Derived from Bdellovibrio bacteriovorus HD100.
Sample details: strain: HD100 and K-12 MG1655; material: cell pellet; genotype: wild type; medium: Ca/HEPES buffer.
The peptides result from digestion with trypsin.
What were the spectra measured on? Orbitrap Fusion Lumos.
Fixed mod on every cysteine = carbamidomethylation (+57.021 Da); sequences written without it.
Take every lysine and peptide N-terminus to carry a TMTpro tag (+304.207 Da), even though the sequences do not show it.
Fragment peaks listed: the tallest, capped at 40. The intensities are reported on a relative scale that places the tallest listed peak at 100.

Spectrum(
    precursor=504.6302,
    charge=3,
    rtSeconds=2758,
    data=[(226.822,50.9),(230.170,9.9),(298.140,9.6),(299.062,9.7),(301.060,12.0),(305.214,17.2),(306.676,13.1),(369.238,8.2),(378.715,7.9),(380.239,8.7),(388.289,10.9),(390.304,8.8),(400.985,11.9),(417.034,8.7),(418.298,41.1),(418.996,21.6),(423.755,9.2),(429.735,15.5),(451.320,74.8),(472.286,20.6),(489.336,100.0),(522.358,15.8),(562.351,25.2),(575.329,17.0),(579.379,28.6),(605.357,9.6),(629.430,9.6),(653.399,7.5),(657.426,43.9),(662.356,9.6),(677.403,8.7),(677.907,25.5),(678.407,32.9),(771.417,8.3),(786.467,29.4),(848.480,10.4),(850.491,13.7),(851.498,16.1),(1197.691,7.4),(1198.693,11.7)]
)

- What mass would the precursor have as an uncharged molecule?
  1510.869 Da = 3 × (m/z − 1.00728).

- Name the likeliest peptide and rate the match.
  IAPAEM[+15.9949]QK
P(correct): 99%

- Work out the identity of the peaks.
  298.140  int(PAE)
305.214  cleaved tag
390.304  a1
418.298  b1
451.320  y1
489.336  b2
562.351  y2-17
579.379  y2
629.430  a4
657.426  b4
786.467  b5

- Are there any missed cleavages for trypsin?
  Count: 0.

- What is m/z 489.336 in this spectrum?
  The signal at m/z 489.336 is annotated b2: the first 2 residues (IA), charge 1+.

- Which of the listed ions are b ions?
  b1, b2, b4 and b5.